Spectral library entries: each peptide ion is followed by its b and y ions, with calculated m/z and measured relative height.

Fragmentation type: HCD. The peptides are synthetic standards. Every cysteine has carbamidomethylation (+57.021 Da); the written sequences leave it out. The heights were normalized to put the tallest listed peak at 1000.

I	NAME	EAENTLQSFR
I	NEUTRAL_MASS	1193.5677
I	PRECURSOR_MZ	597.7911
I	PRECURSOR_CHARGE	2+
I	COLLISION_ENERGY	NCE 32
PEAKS
> m/z 175.119 intensité 231 <y1>
> m/z 201.087 intensité 208 <b2>
> m/z 322.187 intensité 150 <y2>
> m/z 330.130 intensité 27 <b3>
> m/z 409.219 intensité 816 <y3>
> m/z 444.173 intensité 23 <b4>
> m/z 537.278 intensité 1000 <y4>
> m/z 545.220 intensité 22 <b5>
> m/z 650.362 intensité 832 <y5>
> m/z 751.410 intensité 543 <y6>
> m/z 865.453 intensité 654 <y7>
> m/z 994.495 intensité 405 <y8>
> m/z 1065.532 intensité 41 <y9>

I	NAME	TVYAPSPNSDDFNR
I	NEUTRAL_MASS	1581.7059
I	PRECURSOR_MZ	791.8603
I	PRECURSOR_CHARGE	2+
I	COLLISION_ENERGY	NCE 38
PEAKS
> m/z 175.119 intensité 125 <y1>
> m/z 201.123 intensité 829 <b2>
> m/z 289.162 intensité 50 <y2>
> m/z 364.187 intensité 358 <b3>
> m/z 435.224 intensité 41 <b4>
> m/z 436.230 intensité 453 <y3>
> m/z 482.710 intensité 298 <y8++>
> m/z 526.226 intensité 61 <y9++>
> m/z 551.257 intensité 374 <y4>
> m/z 574.752 intensité 35 <y10++>
> m/z 610.271 intensité 14 <y11++>
> m/z 666.284 intensité 73 <y5>
> m/z 753.316 intensité 184 <y6>
> m/z 867.359 intensité 191 <y7>
> m/z 964.412 intensité 481 <y8>
> m/z 1051.444 intensité 219 <y9>
> m/z 1148.497 intensité 1000 <y10>
> m/z 1219.534 intensité 141 <y11>
> m/z 1382.597 intensité 106 <y12>

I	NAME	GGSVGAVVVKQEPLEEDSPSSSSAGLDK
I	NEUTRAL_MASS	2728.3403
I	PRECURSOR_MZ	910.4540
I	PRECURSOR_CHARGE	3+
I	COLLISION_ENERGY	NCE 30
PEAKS
> m/z 147.113 intensité 204 <y1>
> m/z 202.082 intensité 409 <b3>
> m/z 262.140 intensité 130 <y2>
> m/z 301.151 intensité 179 <b4>
> m/z 358.172 intensité 81 <b5>
> m/z 429.209 intensité 274 <b6>
> m/z 432.245 intensité 106 <y4>
> m/z 474.735 intensité 291 <y10++>
> m/z 503.282 intensité 120 <y5>
> m/z 518.251 intensité 95 <y11++>
> m/z 528.278 intensité 218 <b7>
> m/z 590.314 intensité 126 <y6>
> m/z 627.346 intensité 143 <b8>
> m/z 677.346 intensité 91 <y7>
> m/z 764.378 intensité 188 <y8>
> m/z 809.876 intensité 207 <y16++>
> m/z 948.463 intensité 1000 <y10>
> m/z 1002.474 intensité 224 <y19++>
> m/z 1035.495 intensité 408 <y11>
> m/z 1052.008 intensité 246 <y20++>
> m/z 1101.542 intensité 213 <y21++>
> m/z 1111.611 intensité 311 <b12>
> m/z 1150.522 intensité 340 <y12>
> m/z 1215.106 intensité 195 <y24++>
> m/z 1618.744 intensité 150 <y16>

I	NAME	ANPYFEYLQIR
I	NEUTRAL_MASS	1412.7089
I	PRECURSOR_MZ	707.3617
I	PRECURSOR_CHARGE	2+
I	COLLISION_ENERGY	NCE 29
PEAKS
> m/z 175.119 intensité 67 <y1>
> m/z 186.087 intensité 179 <b2>
> m/z 283.140 intensité 74 <b3>
> m/z 288.203 intensité 57 <y2>
> m/z 416.262 intensité 123 <y3>
> m/z 446.203 intensité 32 <b4>
> m/z 484.764 intensité 11 <y7++>
> m/z 529.346 intensité 158 <y4>
> m/z 566.295 intensité 12 <y8++>
> m/z 593.272 intensité 17 <b5>
> m/z 614.822 intensité 948 <y9++>
> m/z 671.843 intensité 18 <y10++>
> m/z 692.409 intensité 326 <y5>
> m/z 722.314 intensité 9 <b6>
> m/z 821.452 intensité 454 <y6>
> m/z 885.378 intensité 8 <b7>
> m/z 968.520 intensité 1000 <y7>
> m/z 998.462 intensité 2 <b8>
> m/z 1131.583 intensité 319 <y8>
> m/z 1228.636 intensité 386 <y9>